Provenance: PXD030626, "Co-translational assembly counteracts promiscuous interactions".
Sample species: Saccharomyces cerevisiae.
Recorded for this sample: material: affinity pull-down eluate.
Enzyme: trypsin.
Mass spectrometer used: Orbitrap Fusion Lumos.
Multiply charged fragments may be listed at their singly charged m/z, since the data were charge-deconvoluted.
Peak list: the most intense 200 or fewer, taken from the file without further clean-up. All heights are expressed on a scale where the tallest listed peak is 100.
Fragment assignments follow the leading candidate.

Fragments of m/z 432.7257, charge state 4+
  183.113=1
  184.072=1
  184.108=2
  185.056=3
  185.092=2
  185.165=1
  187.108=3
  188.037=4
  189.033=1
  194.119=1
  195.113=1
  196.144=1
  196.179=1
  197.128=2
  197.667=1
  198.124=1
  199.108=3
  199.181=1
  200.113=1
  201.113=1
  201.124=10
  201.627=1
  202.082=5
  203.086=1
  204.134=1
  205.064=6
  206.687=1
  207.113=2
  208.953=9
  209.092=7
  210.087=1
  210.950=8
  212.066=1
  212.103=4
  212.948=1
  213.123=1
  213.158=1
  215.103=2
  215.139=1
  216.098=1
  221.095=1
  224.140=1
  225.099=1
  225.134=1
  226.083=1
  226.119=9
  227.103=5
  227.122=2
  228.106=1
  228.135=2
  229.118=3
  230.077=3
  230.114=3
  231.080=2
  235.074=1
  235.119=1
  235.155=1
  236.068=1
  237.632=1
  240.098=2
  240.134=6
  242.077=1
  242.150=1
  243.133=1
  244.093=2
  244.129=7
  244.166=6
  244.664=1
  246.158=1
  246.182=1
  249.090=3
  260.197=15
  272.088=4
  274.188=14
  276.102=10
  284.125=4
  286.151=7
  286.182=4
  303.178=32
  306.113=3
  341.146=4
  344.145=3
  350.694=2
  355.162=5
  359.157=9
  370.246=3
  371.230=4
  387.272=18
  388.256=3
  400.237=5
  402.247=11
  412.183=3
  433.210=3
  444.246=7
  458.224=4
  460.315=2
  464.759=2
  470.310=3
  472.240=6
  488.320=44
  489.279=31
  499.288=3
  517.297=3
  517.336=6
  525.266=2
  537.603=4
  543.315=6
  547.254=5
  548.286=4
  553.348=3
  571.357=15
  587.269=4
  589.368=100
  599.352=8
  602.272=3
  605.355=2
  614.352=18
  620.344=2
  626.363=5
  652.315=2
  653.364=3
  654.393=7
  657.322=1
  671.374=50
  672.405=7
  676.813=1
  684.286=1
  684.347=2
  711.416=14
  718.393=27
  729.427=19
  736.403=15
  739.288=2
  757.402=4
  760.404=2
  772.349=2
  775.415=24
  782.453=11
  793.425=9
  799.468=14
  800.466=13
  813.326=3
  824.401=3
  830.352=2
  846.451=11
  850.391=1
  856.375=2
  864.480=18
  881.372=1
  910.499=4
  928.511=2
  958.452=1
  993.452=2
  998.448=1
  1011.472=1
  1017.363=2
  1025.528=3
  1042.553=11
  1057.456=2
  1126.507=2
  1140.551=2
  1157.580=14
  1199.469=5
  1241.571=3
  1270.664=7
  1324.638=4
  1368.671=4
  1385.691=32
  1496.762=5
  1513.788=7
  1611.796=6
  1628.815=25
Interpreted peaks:
187.108: a(2)
215.103: b(2)
260.197: y(2)
284.125: int(GPE)
344.145: int(DID)
355.162: int(PEQ)
359.157: int(DKD)
370.246: y(3)-H2O
371.230: y(3)-NH3
388.256: y(3)
400.237: y(7)++
412.183: int(GPEQ)
458.224: b(4)
464.759: y(8)++
472.240: int(DKDI)
499.288: y(4)-H2O
517.297: y(4)
614.352: y(5)
653.364: y(6)-H2O
671.374: y(6)
684.347: y(12)-H2O++
757.402: y(13)++
799.468: y(7)
800.466: y(7) isotope
910.499: y(8)-H2O
928.511: y(8)
1025.528: y(9)-NH3
1042.553: y(9)
1140.551: y(10)-NH3
1157.580: y(10)
1270.664: y(11)
1368.671: y(12)-NH3
1385.691: y(12)
1496.762: y(13)-NH3
1513.788: y(13)
1611.796: y(14)-NH3
1628.815: y(14)
Proposed peptides:
1. VDKDIDNEKGPEQLK | confident, 99%
PTMs: none
Chemical formula: C73H122N20O28
Error: -0.0 ppm
Bonds covered: 13 of 14
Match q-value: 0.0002
Source protein: Protein SPA2 (SPA2, P23201)
Location: 259-273
Species: Saccharomyces cerevisiae
Precursor neutral mass: 1726.874 Da